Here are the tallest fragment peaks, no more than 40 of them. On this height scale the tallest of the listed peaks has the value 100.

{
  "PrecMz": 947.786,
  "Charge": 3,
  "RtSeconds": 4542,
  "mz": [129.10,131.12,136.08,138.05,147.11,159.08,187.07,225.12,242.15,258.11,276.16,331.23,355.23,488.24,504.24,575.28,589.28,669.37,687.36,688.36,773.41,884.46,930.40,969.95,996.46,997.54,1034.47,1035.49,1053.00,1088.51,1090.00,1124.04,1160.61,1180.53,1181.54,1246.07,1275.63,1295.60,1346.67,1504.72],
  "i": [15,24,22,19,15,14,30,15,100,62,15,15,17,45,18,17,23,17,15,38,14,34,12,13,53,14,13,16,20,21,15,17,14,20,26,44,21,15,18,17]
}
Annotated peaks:
- 147.11: y1 +K
- 669.37: y6
- 884.46: y8 +SQ
- 997.54: y9 +I
- 1160.61: y10 +Y
- 1275.63: y11 +D
- 1346.67: y12 +A
- 969.95: y18(2+)
- 1034.47: y19(2+) +E
- 242.15: b2 +LQ
- 355.23: b3 +L
- 129.10: y1-H2O
- 225.12: b2-NH3
- 258.11: internal AAD
- 136.08: Y immonium
Leading candidate: LQLQYQEN[Deamidated]SMTSAADYISQHASQVK
Match confidence: 90%
Alternative assignments: none
Chemical formula: C121H189N33O44S
Bond coverage: 11 of 24
Observed mass: 2840.336 Da
Residues the ladder does not order: L1-Q2, Q4-Q6, N8-A13, S18-Q19, H20-V24

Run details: Source species: Dicentrarchus labrax. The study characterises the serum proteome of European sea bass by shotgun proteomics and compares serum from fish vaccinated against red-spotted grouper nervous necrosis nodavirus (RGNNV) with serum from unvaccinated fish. Sample details: material: blood serum. Protease: trypsin. Instrument | Orbitrap Exploris 480.